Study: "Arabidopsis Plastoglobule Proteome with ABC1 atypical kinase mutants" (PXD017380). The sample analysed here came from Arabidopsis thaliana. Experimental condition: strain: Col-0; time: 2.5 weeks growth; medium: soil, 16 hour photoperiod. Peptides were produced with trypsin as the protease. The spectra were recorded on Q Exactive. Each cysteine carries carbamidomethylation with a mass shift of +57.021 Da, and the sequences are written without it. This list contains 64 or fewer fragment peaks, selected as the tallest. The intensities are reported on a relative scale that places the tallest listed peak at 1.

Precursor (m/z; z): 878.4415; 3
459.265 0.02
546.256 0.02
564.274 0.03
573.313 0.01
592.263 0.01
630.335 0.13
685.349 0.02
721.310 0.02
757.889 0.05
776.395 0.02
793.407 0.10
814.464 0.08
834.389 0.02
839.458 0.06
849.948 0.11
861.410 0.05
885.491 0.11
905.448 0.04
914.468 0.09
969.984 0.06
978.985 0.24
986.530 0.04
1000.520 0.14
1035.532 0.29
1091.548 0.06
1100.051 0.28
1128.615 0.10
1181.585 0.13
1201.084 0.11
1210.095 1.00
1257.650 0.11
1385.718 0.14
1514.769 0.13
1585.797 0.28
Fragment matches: 459.265 = y(5), 573.313 = y(6), 630.335 = y(7), 814.464 = y(9), 885.491 = y(10), 1000.520 = y(11), 1128.615 = y(12), 1257.650 = y(13), 1385.718 = y(14), 1514.769 = y(15), 757.889 = y(15)^2+, 1585.797 = y(16), 793.407 = y(16)^2+, 849.948 = y(17)^2+, 914.468 = y(18)^2+, 978.985 = y(19)^2+, 1035.532 = y(20)^2+, 1100.051 = y(21)^2+, 1181.585 = y(22)^2+, 1210.095 = y(23)^2+, 564.274 = b(5), 969.984 = y(19)-H2O^2+, 1091.548 = y(21)-NH3^2+, 1201.084 = y(23)-H2O^2+, 546.256 = b(5)-H2O
Match: TLGYELEEIAEQEKDAALGNGGLGR
Chance of being right: 99%
Molecular formula: C112H181N31O42; Monoisotopic mass: 2632.2980 Da; Error: +1.8 ppm; Bonds covered: 18 of 24; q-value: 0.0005; Residues whose order the peaks leave open: T1-L2, A17-L18, G21-R25